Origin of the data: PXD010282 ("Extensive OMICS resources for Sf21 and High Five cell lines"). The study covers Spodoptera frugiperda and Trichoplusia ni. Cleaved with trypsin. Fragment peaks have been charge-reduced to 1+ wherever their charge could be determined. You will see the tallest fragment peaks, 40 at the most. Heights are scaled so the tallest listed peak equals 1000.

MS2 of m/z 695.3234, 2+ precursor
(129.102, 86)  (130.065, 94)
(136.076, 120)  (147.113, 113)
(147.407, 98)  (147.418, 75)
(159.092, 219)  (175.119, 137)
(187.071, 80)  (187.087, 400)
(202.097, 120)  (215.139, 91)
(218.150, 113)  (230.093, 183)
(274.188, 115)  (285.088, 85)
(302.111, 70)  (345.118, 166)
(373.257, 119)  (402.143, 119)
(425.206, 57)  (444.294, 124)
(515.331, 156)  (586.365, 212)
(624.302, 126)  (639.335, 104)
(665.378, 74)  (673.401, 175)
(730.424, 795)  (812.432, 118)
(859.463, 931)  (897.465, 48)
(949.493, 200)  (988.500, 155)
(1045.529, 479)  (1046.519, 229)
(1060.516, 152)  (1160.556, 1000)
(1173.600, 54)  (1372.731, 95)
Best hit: (+43.01)-WDGEEGSAAAVVR (0.85) or another sequence or form (0.15)
Intensity explained: 67% | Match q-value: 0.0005 | Source protein: Regucalcin (LOC113500261, A0A7E5W7X7) | Residues: 104-116 | Organism: Trichoplusia ni | Neutral mass: 1388.632 Da
Explained peaks:
y12 1160.556
y9 859.463
y8 730.424
y11 1045.529
imm. W 159.092
y6 586.365
b1 230.093
y7 673.401
b2 345.118
y5 515.331
y10 988.500
y1 175.119
y4 444.294
a1 202.097
b3 402.143
y3 373.257
y2 274.188
int GE 187.071